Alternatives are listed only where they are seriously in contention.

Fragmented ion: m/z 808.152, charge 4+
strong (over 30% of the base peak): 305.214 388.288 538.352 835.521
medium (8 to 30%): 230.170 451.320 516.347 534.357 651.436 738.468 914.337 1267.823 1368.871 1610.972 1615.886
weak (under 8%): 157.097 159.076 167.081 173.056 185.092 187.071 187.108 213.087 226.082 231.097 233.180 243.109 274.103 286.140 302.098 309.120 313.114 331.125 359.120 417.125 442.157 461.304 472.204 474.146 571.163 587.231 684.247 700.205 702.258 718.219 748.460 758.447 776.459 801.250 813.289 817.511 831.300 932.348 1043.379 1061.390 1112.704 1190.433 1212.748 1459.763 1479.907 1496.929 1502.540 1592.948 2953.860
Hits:
#1 IGDGEDDETEEGTGDVNQTK[+304.2071]PSLSK[+304.2071]: 99%
Mods: a TMTpro tag on K20 and a TMTpro tag on K25
Elemental formula: C121[13C]14H219N31[15N]4O55
Intensity explained: 77%
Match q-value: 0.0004
Neutral mass: 3228.579 Da
Stretches of unproven order: I1-D3, G4-E5, G12-V16
Marked peaks: 835.521 y5; 538.352 y2; 305.214 intact tag; 1267.823 y6; 451.320 y1; 1368.871 y7; 651.436 y3; 738.468 y4; 516.347 internal TK[+304.2071]-H2O; 1610.972 y9; 534.357 internal TK[+304.2071]; 914.337 b9-H2O; 185.092 internal PS; 776.459 internal NQTK[+304.2071]; 1496.929 y8; 702.258 b7; 831.300 b8; 1061.390 b10; 274.103 internal TGD; 331.125 internal GTGD; 817.511 y5-H2O; 1043.379 b10-H2O; 159.076 internal GT; 167.081 internal PS-H2O; 187.071 internal GE; 302.098 internal DGE; 243.109 internal NQ; 157.097 internal PS-CO; 417.125 internal DGED; 587.231 b6; 932.348 b9; 1479.907 y8-NH3; 684.247 b7-H2O; 1190.433 b11; 359.120 internal GDGE; 813.289 b8-H2O; 1592.948 y9-H2O; 472.204 b5; 231.097 internal ET; 286.140 b3; 1502.540 b15-H2O; 173.056 internal GD; 213.087 internal ET-H2O

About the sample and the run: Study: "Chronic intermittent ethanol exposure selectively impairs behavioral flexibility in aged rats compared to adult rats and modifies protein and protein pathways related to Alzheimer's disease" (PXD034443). The sample material stems from Rattus norvegicus. The sample: material: hippocampus; time: young adult (8 weeks old at start); tmt mix: ethanol gavage and water gavage rats; fraction: 15. The enzyme used for digestion was trypsin. The mass spectrometer used for acquisition was Q Exactive HF.